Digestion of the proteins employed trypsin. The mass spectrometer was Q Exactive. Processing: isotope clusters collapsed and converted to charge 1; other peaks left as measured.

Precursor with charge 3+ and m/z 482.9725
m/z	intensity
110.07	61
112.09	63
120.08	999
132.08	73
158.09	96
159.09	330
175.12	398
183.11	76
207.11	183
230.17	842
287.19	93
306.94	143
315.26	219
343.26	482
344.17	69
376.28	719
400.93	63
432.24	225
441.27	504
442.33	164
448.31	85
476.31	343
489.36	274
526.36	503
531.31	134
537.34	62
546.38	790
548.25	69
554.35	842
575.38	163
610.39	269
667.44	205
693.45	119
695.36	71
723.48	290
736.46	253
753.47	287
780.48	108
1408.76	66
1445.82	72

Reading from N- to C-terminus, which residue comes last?
K (lysine).

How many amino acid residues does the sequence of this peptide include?
10 amino acid residues.

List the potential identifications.
[TMT6plex]-GPGILSFGLK[TMT6plex]
Match probability: 99%

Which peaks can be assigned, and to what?
y1 at 376.28, y2 at 489.36, y3 at 546.38, y4 at 693.45, y5 at 780.48, b1 at 287.19, b3 at 441.27, b4 at 554.35, b5 at 667.44, b6-H2O at 736.46, a4 at 526.36, immonium F at 120.08, cleaved tag at 230.17

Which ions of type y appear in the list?
y1, y2, y3, y4 and y5.

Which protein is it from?
Aminotransferase class I/II-fold pyridoxal phosphate-dependent enzyme (metY2, Q0JZ13), residues 336 to 345.